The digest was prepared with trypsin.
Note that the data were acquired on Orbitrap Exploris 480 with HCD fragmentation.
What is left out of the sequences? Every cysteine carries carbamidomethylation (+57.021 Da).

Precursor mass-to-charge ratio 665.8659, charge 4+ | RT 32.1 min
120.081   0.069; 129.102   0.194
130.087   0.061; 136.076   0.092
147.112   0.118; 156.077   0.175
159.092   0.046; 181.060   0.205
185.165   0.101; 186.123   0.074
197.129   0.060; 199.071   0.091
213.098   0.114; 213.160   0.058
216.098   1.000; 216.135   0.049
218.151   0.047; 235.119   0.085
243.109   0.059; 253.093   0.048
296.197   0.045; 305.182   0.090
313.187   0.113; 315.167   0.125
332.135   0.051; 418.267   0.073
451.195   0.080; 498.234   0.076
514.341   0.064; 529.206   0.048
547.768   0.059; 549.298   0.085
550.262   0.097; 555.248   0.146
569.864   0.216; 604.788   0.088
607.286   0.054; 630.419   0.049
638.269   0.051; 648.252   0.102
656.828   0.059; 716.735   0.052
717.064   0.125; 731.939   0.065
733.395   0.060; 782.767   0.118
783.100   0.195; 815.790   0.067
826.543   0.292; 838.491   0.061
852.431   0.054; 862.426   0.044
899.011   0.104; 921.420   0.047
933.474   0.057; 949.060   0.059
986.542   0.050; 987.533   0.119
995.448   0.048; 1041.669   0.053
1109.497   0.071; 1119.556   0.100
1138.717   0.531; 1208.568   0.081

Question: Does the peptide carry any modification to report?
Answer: No modification to report.

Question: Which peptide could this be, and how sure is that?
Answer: SQVPTHDVGPYQNVPSKPVVILSAK
Posterior probability: 99%

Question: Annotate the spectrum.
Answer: 129.102 -> y1-H2O, 130.087 -> y1-NH3, 136.076 -> imm(Y), 147.112 -> y1, 185.165 -> int. VI-CO, 197.129 -> int. VP, 199.071 -> b2-NH3, 213.160 -> int. VI, 216.098 -> b2, 216.135 -> int. SK, 218.151 -> y2, 243.109 -> int. QN, 253.093 -> int. HD, 296.197 -> int. PVV, 305.182 -> y3, 313.187 -> int. PSK, 315.167 -> b3, 418.267 -> y4, 451.195 -> int. PTHD, 550.262 -> int. PTHDV, 569.864 -> y11++, 607.286 -> int. PTHDVG, 630.419 -> y6, 716.735 -> y20+++, 717.064 -> y20+++ M+1, 731.939 -> y14-NH3++, 782.767 -> y22+++, 783.100 -> y22+++ M+1, 815.790 -> y23+++, 826.543 -> y8, 899.011 -> y17++, 1041.669 -> y10, 1138.717 -> y11

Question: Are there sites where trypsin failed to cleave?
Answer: Missed cleavages: none.

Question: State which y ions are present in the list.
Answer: y1, y2, y3, y4, y6, y8, y10, y11, y17, y20, y22 and y23.